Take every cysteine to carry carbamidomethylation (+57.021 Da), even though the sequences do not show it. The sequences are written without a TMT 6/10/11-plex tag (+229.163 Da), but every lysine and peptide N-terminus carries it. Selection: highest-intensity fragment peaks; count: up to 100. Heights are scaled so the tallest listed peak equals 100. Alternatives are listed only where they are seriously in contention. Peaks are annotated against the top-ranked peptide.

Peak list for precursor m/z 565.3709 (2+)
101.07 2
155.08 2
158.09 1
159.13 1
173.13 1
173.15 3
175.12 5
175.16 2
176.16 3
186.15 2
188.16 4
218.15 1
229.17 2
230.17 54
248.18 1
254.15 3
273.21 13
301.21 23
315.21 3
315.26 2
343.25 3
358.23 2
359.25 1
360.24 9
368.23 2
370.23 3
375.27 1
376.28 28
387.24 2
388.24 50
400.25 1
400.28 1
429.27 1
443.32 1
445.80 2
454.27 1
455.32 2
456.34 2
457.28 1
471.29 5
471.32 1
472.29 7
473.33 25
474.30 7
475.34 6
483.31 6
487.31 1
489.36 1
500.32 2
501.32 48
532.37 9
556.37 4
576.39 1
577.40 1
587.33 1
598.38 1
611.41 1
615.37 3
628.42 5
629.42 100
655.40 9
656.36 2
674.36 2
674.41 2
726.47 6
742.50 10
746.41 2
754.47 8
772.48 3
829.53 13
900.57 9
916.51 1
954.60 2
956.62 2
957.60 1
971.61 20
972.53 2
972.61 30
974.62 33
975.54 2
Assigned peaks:
m/z 155.08: int PG
m/z 230.17: tag ion
m/z 254.15: int PGV
m/z 273.21: a1
m/z 301.21: b1
m/z 315.21: y4++
m/z 359.25: y1-NH3
m/z 360.24: a2
m/z 370.23: b2-H2O
m/z 376.28: y1
m/z 388.24: b2
m/z 473.33: a3
m/z 475.34: y2
m/z 483.31: b3-H2O
m/z 501.32: b3
m/z 532.37: y3
m/z 556.37: precursor-H2O++
m/z 598.38: b4
m/z 611.41: y4-H2O
m/z 629.42: y4
m/z 655.40: b5
m/z 726.47: a6
m/z 742.50: y5
m/z 754.47: b6
m/z 829.53: y6
Putative peptide: ASLPGVK (very high)
Modifications: only the fixed ones
Error: +0.0 ppm
Explained intensity: 69%
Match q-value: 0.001

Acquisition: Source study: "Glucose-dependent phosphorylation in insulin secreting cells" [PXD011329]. The analysed material came from Rattus norvegicus. Recorded for this sample: strain: INS-1E; material: cell lysate; medium: Krebs-Ringer bicarbonate HEPES buffer; multiplexed conditions: high glucose 16.7 mM and low glucose 2.5 mM at 5, 30 and 60 min. Digestion protease: trypsin. What were the spectra measured on? LTQ Orbitrap Elite.